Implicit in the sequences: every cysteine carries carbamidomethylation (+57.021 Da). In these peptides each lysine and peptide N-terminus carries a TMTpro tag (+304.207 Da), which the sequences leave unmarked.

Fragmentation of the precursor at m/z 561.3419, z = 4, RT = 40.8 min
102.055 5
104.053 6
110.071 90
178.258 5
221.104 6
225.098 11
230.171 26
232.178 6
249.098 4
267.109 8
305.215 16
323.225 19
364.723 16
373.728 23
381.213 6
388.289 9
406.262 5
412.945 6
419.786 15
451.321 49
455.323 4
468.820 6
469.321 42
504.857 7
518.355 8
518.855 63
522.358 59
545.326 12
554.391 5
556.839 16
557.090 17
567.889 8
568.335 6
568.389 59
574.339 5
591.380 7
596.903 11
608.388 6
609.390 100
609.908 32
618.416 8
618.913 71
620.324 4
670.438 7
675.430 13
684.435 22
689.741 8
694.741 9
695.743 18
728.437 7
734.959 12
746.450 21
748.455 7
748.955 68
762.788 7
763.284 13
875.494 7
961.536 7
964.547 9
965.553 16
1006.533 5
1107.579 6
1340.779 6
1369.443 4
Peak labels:
451.32,y1
522.36,y2
609.39,y3
746.45,y4
373.73,y4 2+
875.49,y5
1006.53,y6
1107.58,y7
406.26,b1
419.79,b2 2+
469.32,b3 2+
518.86,b4 2+
568.39,b5 2+
618.91,b6 2+
684.44,b7 2+
748.96,b8 2+
545.33,b9 3+
574.34,b10 3+
591.38,y3-H2O
728.44,y4-H2O
364.72,y4-H2O 2+
609.91,b6-H2O 2+
675.43,b7-H2O 2+
556.84,prec-H2O 4+
557.09,prec-NH3 4+
225.10,int HS
249.10,int EH-H2O
267.11,int EH
102.06,imm E
104.05,imm M
110.07,imm H
305.22,cleaved tag
Plausible peptides:
- TKVVVTMEHSAK (prob. 99%)
PTMs: only the fixed ones
Formula: C81[13C]21H175N19[15N]6O27S
Calculated monoisotopic mass: 2241.3337 Da
Error: +2.2 ppm
Bond coverage: 11 of 11
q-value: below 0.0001
Protein match: Succinyl-CoA:3-ketoacid coenzyme A transferase 1, mitochondrial (Oxct1, Q9D0K2)
Location: 435-446
Species: Mus musculus
Neutral mass: 2241.338 Da
Order taken from the database: none

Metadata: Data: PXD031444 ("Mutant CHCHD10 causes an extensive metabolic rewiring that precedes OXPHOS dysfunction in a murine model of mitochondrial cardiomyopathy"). Biological source: Mus musculus. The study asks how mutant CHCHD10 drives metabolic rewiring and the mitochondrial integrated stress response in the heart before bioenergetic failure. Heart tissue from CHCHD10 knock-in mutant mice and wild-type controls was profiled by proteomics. Experimental condition: material: heart. The proteins were cleaved with trypsin. The spectra come from Orbitrap Fusion Lumos, and fragmentation was by HCD.